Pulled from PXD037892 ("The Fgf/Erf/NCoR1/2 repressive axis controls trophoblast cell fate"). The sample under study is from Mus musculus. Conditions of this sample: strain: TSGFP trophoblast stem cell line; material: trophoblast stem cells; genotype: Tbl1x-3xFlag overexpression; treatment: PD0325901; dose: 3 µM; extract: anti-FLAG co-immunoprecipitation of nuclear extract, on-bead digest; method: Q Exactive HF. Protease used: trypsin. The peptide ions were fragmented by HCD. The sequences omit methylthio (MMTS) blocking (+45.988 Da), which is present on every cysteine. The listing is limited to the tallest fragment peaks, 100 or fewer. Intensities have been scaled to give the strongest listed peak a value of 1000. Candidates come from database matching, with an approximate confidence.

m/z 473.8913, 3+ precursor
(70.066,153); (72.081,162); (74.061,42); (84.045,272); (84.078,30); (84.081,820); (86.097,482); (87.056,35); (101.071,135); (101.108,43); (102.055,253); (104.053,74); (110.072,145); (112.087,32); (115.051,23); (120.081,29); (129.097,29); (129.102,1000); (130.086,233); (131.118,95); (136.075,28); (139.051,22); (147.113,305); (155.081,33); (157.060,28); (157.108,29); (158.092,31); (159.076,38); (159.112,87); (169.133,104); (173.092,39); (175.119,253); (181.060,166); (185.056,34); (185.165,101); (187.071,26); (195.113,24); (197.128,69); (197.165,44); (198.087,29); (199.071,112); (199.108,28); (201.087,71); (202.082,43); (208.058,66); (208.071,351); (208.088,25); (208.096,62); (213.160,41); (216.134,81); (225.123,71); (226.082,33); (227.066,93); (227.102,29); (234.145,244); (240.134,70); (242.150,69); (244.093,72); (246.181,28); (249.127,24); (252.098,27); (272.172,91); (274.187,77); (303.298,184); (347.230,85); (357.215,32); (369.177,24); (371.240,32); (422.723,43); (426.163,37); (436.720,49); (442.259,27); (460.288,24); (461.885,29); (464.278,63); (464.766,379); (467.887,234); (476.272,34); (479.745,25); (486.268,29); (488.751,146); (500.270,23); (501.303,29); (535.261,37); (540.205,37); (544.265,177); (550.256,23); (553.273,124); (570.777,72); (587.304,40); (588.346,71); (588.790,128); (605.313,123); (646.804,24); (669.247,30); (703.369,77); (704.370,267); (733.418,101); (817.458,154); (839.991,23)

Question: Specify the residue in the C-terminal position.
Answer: K, lysine.

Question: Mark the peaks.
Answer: 129.10 [y1-H2O], 84.08 [immonium K-NH3], 86.10 [immonium L/I], 147.11 [y1], 84.05 [immonium E-H2O], 102.06 [immonium E], 234.15 [y2], 467.89 [parent-H2O 3+], 130.09 [y1-NH3], 544.27 [y9-H2O 2+], 488.75 [y8 2+], 101.07 [a1], 588.79 [y10 2+], 553.27 [y9 2+], 605.31 [y5], 227.07 [b2-NH3], 347.23 [y3], 216.13 [y2-H2O], 244.09 [b2], 422.72 [y7-H2O 2+], 101.11 [immonium K], 74.06 [y1 2+], 587.30 [y5-H2O], 426.16 [b4-H2O], 540.21 [b5-H2O], 87.06 [immonium N], 476.27 [y4], 226.08 [b2-H2O], 669.25 [b6-H2O], 479.75 [y8-H2O 2+], 500.27 [internal-KEEL]

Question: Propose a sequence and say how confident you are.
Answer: QDAENEKEELSK - confident, 99%

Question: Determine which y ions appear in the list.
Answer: y1, y2, y3, y4, y5, y8, y9 and y10.

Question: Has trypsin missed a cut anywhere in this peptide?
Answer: Yes, 1: after K7.

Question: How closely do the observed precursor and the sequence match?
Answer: Error -0.3 ppm vs. calculated m/z 473.8914.

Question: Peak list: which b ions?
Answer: b2.